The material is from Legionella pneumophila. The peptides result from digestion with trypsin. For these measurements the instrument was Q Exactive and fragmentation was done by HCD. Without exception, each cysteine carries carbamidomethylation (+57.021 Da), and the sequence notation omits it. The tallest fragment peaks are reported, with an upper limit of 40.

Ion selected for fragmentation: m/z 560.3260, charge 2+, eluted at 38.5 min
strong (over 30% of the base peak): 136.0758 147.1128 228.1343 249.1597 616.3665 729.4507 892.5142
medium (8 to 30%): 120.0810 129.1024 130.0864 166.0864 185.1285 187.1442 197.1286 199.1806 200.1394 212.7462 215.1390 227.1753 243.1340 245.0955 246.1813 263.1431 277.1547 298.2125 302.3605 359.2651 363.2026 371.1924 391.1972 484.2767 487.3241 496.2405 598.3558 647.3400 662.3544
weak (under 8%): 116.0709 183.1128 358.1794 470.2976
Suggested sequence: GGLYLEQLVK (confidence 99%)
Theoretical neutral mass: 1118.6336 Da
Matched intensity: 74%
Backbone bonds with an ion: 7 of 9
Measured neutral mass: 1118.637 Da
Explained peaks: y1-H2O = 129.1024; y1-NH3 = 130.0864; Imm-Y = 136.0758; y1 = 147.1128; a3 = 200.1394; internal LE-CO = 215.1390; b3 = 228.1343; internal LE = 243.1340; y2 = 246.1813; internal LY-CO = 249.1597; internal LY = 277.1547; y3 = 359.2651; a4 = 363.2026; internal LEQ = 371.1924; b4 = 391.1972; y4-NH3 = 470.2976; internal LEQL = 484.2767; y4 = 487.3241; y5-H2O = 598.3558; y5 = 616.3665; y6 = 729.4507; y7 = 892.5142